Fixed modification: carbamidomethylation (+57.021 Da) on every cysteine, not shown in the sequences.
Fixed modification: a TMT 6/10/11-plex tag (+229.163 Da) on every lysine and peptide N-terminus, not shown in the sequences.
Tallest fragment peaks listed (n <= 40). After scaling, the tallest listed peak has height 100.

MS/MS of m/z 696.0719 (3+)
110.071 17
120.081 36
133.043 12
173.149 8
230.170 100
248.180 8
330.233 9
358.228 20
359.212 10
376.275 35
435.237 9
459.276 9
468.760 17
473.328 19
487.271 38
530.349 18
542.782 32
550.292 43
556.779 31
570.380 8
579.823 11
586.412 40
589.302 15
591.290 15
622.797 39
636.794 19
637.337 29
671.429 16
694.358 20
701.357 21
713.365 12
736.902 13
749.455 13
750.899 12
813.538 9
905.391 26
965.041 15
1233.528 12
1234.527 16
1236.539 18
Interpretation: ETEPKDDNLPIK
Chance of being right: 99%
Elemental formula: C84[13C]12H159N18[15N]3O29; Intensity explained: 35%; Cleavages seen: 7 of 11; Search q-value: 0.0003; Source protein: CD2-associated protein (Cd2ap, Q9JLQ0); Taxon: Mus musculus; Observed mass: 2085.194 Da; Residues the ladder does not order: T2-E3, P4-D6, P10-I11
Matched peaks: 230.170 = tag ion; 586.412 = y3+; 376.275 = y1+; 637.337 = b7++; 694.358 = b8++; 589.302 = b3+; 749.455 = y9++; 750.899 = b9++; 579.823 = b6++; 359.212 = b1+; 813.538 = y5+

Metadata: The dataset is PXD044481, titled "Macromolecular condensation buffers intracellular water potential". Taxon: Mus musculus. Sample details: material: primary lung fibroblasts; tmt channels: control, hypoosmotic, hyperosmotic, low temperature, high temperature (duplicates) mixed in one run. Cleaved with trypsin. Instrument: Q Exactive (fragmentation by HCD).